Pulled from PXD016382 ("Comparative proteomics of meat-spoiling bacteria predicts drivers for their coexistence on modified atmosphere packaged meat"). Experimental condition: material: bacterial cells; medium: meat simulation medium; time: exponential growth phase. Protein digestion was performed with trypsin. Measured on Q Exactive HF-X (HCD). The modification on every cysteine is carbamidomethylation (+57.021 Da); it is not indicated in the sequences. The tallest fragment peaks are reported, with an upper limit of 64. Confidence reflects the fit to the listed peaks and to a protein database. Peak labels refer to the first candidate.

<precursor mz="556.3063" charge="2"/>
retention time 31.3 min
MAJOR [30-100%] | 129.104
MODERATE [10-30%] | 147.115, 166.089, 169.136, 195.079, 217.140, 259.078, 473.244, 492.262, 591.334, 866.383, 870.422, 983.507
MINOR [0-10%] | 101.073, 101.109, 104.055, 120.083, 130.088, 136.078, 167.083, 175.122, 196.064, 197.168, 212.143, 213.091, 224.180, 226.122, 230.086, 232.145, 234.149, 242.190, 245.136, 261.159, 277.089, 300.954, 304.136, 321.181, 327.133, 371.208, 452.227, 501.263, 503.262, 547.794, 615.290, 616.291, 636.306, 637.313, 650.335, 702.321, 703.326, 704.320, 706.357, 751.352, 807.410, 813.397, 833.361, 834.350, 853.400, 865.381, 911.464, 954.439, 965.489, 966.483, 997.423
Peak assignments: 101.073 Q immonium | 101.109 a1 | 120.083 F immonium | 129.104 y1-H2O | 130.088 y1-NH3 | 136.078 Y immonium | 147.115 y1 | 224.180 b2-H2O | 242.190 b2 | 261.159 y2 | 371.208 y3-H2O | 492.262 y8^2+ | 503.262 y4 | 547.794 p-NH3^2+ | 591.334 b5-H2O | 650.335 y5 | 706.357 b6-NH3 | 813.397 y6 | 853.400 y7-NH3 | 870.422 y7 | 965.489 b8 | 966.483 y8-NH3 | 983.507 y8
Ranking: {"KLGYFNQNK": "very high, 99%"}
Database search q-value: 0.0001 | Neutral mass: 1110.598 Da | Order not fixed by the main ion series: N6-Q7
Probably mixed in: EM[+15.9949]MSYMSSK [z=2] - 234.149 y2 | 277.089 b2 | 321.181 y3 | 452.227 y4 | 615.290 y5 | 702.321 y6 | 833.361 y7